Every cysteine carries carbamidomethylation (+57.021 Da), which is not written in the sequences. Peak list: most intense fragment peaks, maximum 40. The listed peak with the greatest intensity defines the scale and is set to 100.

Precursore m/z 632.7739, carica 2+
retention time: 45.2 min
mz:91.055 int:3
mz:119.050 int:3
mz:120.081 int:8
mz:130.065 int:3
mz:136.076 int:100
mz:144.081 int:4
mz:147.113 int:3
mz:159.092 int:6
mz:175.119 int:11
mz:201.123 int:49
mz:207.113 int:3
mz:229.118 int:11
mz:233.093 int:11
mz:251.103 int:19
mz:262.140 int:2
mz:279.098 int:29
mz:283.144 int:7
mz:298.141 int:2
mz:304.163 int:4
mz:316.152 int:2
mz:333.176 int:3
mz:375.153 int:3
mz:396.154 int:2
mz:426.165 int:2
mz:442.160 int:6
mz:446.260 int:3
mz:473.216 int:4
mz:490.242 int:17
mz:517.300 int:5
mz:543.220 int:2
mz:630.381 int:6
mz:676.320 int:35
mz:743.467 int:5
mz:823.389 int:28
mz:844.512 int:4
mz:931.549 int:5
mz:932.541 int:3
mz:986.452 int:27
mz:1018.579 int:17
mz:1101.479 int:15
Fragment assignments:
  136.08 immonium Y
  676.32 y4
  279.10 b2
  823.39 y5
  986.45 y6
  251.10 a2
  490.24 y3
  1101.48 y7
  175.12 y1
  120.08 immonium F
  442.16 b3
  159.09 immonium W
  473.22 y3-NH3
  304.16 y2
  426.17 DYF internal
Peptide matches:
* YDYFWWER, probability 0.99
Modifications: none | Molecular formula: C64H73N13O15 | Theoretical neutral mass: 1263.5349 Da | Matched intensity: 66% | Cleavages seen: 7 of 7 | From protein: Ceramide synthase 2 (CERS2, Q96G23) | Position in protein: 6-13 | Organism: Homo sapiens | Order taken from the database: none

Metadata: Sample origin: Homo sapiens. Fragmentation was done with HCD.